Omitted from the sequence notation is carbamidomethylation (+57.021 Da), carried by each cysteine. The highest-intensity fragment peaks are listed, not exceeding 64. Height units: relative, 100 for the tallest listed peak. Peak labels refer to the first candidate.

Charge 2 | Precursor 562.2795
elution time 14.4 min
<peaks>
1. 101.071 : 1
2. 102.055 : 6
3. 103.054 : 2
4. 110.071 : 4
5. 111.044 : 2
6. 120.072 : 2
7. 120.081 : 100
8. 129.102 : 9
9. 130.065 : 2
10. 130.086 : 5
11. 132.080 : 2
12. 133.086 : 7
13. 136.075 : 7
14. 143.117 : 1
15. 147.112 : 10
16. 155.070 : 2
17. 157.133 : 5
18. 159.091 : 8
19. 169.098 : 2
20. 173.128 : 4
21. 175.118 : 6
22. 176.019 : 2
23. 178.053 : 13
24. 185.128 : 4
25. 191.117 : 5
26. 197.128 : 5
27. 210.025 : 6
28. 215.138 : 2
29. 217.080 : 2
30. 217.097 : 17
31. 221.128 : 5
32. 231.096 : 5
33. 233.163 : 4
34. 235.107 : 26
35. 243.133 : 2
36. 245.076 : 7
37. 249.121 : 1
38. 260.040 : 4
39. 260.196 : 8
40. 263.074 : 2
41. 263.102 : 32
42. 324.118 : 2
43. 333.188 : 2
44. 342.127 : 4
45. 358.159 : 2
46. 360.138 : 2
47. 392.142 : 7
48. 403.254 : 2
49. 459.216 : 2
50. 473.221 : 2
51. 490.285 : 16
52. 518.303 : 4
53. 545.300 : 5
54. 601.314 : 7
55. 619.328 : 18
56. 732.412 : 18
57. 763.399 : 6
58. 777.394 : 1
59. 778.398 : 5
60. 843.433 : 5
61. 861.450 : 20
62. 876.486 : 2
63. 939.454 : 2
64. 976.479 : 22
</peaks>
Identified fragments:
147.11 → y(1) +K
260.20 → y(2) +L
403.25 → y(3) +E[+14.0157]
490.29 → y(4) +S
619.33 → y(5) +E
732.41 → y(6) +L
861.45 → y(7) +E
976.48 → y(8) +D
263.10 → b(2) +FD
392.14 → b(3) +E
129.10 → y(1)-H2O
130.09 → y(1)-NH3
601.31 → y(5)-H2O
235.11 → a(2)
215.14 → int. EL-CO
217.08 → int. ES
231.10 → int. SE[+14.0157]
243.13 → int. EL
245.08 → int. DE
342.13 → int. ESE[+14.0157]-H2O
358.16 → int. DEL
360.14 → int. ESE[+14.0157]
473.22 → int. LESE[+14.0157]
102.06 → immonium E
120.08 → immonium F
Best match: FDELESE[+14.0157]LK
Est. probability: 0.90
PTMs: methylation on E7
Formula: C50H78N10O19
Error: -0.0 ppm
Explained intensity: 67%
Bonds covered: 8 of 8
Order not shown by the fragments: none

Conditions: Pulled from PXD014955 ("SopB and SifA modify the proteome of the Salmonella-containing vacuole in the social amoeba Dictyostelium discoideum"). Organisms in this study: Dictyostelium discoideum and Salmonella enterica subsp. enterica serovar Typhimurium str. 14028S. Experimental condition: fraction: gel slice 1. Cleaved with trypsin. MS instrument: Q Exactive | fragmentation: HCD.